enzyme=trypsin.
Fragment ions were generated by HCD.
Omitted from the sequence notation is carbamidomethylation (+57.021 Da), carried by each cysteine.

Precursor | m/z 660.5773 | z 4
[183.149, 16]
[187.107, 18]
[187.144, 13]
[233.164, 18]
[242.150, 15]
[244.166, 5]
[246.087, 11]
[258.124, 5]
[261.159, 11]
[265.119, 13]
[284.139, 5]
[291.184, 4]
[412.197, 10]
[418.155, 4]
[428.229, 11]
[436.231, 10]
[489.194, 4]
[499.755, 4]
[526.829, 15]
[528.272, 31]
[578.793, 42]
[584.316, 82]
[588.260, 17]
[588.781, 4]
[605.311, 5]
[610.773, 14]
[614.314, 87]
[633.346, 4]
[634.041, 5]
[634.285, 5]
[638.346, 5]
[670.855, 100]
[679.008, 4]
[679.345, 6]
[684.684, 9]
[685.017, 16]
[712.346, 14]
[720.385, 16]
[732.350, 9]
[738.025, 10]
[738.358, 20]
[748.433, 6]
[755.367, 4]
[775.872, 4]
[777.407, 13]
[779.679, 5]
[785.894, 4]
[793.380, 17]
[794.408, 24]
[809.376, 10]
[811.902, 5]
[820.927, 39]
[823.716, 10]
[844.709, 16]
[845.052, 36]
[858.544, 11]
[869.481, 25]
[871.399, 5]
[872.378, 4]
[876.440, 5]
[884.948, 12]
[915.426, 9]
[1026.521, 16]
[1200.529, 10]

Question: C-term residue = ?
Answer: The residue is arginine (R).

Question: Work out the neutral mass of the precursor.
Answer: (m/z − 1.00728) × 4 = 2638.280 Da.

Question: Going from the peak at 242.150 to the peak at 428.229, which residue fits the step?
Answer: A difference of 186.079 is observed; it matches tryptophan (W), residue mass 186.079.

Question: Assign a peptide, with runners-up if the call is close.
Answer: AVAWCPWQSNVLATGGGTSDRHIR (99%)

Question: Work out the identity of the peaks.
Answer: 291.184 y4²⁺, 499.755 y9²⁺, 528.272 y10²⁺, 578.793 y11²⁺, 614.314 y12²⁺, 670.855 y13²⁺, 720.385 y14²⁺, 777.407 y15²⁺, 820.927 y16²⁺, 884.948 y17²⁺, 1026.521 y19²⁺, 684.684 y19³⁺, 738.025 y20³⁺, 242.150 b3, 428.229 b4, 588.260 b5, 871.399 b7, 1200.529 b10, 605.311 y12-H2O²⁺, 876.440 y17-NH3²⁺, 258.124 internal-AW, 284.139 internal-PW, 412.197 internal-PWQ, 418.155 internal-AWC, 712.346 internal-PWQSNV, 685.017 y19³⁺+i, 738.358 y20³⁺+i

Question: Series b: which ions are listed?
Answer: b3, b4, b5, b7 and b10.